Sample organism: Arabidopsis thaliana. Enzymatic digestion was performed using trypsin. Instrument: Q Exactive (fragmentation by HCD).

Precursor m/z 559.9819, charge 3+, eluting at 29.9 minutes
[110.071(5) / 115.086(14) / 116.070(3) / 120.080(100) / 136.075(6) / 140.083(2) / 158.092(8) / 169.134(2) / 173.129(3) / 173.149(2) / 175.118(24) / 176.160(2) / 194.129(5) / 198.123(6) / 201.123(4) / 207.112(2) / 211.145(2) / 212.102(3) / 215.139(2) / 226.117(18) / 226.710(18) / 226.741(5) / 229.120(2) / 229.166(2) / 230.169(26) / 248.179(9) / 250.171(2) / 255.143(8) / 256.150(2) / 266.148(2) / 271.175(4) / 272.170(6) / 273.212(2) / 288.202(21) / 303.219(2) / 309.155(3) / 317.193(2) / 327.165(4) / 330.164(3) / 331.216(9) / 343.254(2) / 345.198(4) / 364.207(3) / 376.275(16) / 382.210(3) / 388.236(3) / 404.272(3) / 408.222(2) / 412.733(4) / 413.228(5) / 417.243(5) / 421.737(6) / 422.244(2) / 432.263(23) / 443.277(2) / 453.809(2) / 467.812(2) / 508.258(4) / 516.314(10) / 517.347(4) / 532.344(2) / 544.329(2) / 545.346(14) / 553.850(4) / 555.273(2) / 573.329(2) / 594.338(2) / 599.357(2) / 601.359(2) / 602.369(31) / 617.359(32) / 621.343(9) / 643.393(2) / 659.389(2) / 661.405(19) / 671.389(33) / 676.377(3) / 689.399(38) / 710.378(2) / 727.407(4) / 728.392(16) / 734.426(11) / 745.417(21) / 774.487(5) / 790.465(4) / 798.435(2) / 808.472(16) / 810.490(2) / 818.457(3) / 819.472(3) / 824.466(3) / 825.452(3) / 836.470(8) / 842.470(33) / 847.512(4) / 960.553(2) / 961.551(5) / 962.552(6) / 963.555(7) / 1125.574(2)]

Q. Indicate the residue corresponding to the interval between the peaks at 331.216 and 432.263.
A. The residue matching the gap of 101.047 is threonine (T), residue mass 101.048.

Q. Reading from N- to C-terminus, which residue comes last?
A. Arginine, i.e. R.

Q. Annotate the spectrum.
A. y1 at 175.118 | y2 at 288.202 | y3 at 417.243 | y4 at 516.314 | y5 at 617.359 | y6 at 745.417 | y7 at 842.470 | y7^2 at 421.737 | b1 at 331.216 | b2 at 432.263 | b3 at 545.346 | b4 at 602.369 | b5 at 689.399 | b6 at 836.470 | y1-NH3 at 158.092 | y2-NH3 at 271.175 | y6-H2O at 727.407 | y6-NH3 at 728.392 | y6-H2O^2 at 364.207 | y7-H2O at 824.466 | y7-H2O^2 at 412.733 | y7-NH3^2 at 413.228 | b5-H2O at 671.389 | b6-H2O at 818.457 | a1 at 303.219 | a2 at 404.272 | a3 at 517.347 | a5 at 661.405 | a6 at 808.472 | int. TV-CO at 173.129 | int. PQ-CO at 198.123 | int. TV at 201.123 | int. TI at 215.139 | int. PQ at 226.117 | int. VE at 229.120 | int. PQT-H2O at 309.155 | int. PQT at 327.165 | int. TVE at 330.164 | int. PQTVE at 555.273 | immonium F at 120.080 | intact tag at 230.169 | y7^2 13C at 422.244 | b6-H2O 13C at 819.472

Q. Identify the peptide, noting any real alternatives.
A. [TMT6plex]-TTIGSFPQTVELR - confident

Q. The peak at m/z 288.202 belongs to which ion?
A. The peak at m/z 288.202 is y2: the last 2 residues (LR), charge 1+.

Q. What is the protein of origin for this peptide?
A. 5-methyltetrahydropteroyltriglutamate--homocysteine methyltransferase 1 (MS1, O50008), residues 435 to 447 (shared; other genes: 4).

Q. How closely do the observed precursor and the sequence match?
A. The expected m/z is 559.9840, making the error -3.7 ppm.